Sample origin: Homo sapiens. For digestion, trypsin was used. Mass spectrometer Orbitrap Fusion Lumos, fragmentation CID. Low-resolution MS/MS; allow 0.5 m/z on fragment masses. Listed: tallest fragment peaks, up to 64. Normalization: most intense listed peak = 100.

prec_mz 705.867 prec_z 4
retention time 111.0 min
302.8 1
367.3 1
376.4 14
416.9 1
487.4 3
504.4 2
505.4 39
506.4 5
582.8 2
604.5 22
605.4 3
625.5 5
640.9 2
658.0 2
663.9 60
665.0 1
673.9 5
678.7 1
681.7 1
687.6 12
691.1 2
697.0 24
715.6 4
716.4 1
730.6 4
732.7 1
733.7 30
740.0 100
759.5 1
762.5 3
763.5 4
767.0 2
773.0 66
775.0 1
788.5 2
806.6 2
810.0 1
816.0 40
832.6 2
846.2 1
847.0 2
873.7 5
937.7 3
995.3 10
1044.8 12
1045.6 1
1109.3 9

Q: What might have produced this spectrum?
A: (tmt)-DLSQDIHGHLGDIDQDVEVEK(tmt)
Est. probability: 0.99
Competing matches: n/a

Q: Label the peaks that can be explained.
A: 376.4: y(1) +K(tmt) | 505.4: y(2) +E | 604.5: y(3) +V | 788.5: b(5) | 816.0: b(13)²⁺ | 937.7: b(15)²⁺ +DQ | 995.3: b(16)²⁺ +D | 663.9: b(16)³⁺ | 1044.8: b(17)²⁺ +V | 697.0: b(17)³⁺ | 1109.3: b(18)²⁺ +E | 740.0: b(18)³⁺ | 773.0: b(19)³⁺ +V | 487.4: y(2)-H2O | 715.6: y(4)-H2O | 506.4: y(2) M+1 | 605.4: y(3) M+1 | 716.4: y(4)-H2O M+1

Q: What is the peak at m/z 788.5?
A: That's b(5) at m/z 788.5, in other words the first 5 residues (DLSQD), charge 1+.

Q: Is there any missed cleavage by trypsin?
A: It has none.

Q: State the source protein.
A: Fanconi anemia group I protein (FANCI, Q9NVI1), residues 1048 to 1068.